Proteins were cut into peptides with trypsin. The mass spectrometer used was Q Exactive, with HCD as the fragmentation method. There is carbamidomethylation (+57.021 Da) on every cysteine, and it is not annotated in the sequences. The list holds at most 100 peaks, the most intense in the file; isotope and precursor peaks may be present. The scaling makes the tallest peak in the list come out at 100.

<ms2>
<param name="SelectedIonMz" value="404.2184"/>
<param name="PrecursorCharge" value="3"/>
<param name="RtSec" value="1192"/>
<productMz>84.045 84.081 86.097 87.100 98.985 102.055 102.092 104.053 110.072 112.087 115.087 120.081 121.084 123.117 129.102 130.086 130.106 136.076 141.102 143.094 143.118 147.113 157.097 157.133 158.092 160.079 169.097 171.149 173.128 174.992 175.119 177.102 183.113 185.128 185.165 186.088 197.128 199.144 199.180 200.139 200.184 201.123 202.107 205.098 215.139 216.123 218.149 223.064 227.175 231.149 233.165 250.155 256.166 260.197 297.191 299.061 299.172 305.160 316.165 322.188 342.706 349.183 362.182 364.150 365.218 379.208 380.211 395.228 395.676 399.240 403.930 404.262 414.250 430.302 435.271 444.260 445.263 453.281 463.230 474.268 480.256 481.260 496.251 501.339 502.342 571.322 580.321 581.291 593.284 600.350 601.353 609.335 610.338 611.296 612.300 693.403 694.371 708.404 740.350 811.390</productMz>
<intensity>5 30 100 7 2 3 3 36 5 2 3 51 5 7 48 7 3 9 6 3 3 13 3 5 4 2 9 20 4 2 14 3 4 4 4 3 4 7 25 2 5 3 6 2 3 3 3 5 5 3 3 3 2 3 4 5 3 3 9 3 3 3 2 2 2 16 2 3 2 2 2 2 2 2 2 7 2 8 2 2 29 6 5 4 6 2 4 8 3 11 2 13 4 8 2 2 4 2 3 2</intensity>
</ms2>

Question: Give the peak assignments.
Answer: 175.119 y1 | 322.188 y2 | 379.208 y3 | 480.256 y4 | 611.296 y5 | 157.097 b2 | 453.281 b5 | 600.350 b6 | 158.092 y1-NH3 | 305.160 y2-NH3 | 362.182 y3-NH3 | 463.230 y4-NH3 | 593.284 y5-H2O | 740.350 y6-H2O | 811.390 y7-H2O | 365.218 b4-NH3 | 183.113 b4-NH3++ | 435.271 b5-H2O | 129.102 a2 | 297.191 KPA internal | 316.165 PAF internal | 444.260 KPAF internal | 84.081 imm K-NH3 | 104.053 imm M | 112.087 imm R-NH3 | 120.081 imm F | 121.084 imm F 13C | 130.106 a2 13C | 380.211 y3 13C | 445.263 KPAF internal 13C | 481.260 y4 13C | 601.353 b6 13C | 612.300 y5 13C

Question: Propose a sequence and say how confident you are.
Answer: GVKPAFMTGFR
How sure: 0.99

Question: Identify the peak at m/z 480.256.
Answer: That's y4 at m/z 480.256, in other words the last 4 residues (TGFR), charge 1+.

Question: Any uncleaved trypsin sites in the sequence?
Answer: Count: 0.